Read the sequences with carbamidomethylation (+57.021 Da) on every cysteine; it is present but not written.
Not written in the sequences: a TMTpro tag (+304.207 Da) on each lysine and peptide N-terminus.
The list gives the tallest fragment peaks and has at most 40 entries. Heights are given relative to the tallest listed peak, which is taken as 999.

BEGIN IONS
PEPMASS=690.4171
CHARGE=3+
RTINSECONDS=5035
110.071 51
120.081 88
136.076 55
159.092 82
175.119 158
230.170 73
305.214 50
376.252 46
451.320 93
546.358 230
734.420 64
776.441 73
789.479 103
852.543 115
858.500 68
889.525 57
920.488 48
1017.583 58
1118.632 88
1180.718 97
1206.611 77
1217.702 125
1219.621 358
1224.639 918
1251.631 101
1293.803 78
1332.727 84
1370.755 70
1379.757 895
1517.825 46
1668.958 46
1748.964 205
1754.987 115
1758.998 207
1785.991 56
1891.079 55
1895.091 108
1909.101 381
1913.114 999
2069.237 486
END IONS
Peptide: KDVTQIFNNILR (very strong, 99%)
Molecular formula: C81[13C]14H159N21[15N]4O25
Theoretical neutral mass: 2068.2290 Da
Precursor error: +0.2 ppm
Share of listed intensity explained: 23%
Bonds covered: 8 of 11
Identified fragments: 2069.237 is precursor; 175.119 is y1; 1217.702 is y10; 852.543 is b2; 1180.718 is b5; 120.081 is Imm-F; 1118.632 is y9; 1332.727 is y11; 1293.803 is b6; 776.441 is y6; 1017.583 is y8; 889.525 is y7; 305.214 is intact tag; 1668.958 is b9

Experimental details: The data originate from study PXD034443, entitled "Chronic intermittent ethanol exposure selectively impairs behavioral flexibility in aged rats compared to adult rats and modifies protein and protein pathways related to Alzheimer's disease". Material from Rattus norvegicus was analysed. Conditions of this sample: material: hippocampus; time: young adult (8 weeks old at start); tmt mix: ethanol gavage and water gavage rats; fraction: 24. Enzymatic digestion was performed using trypsin. MS used: Q Exactive HF.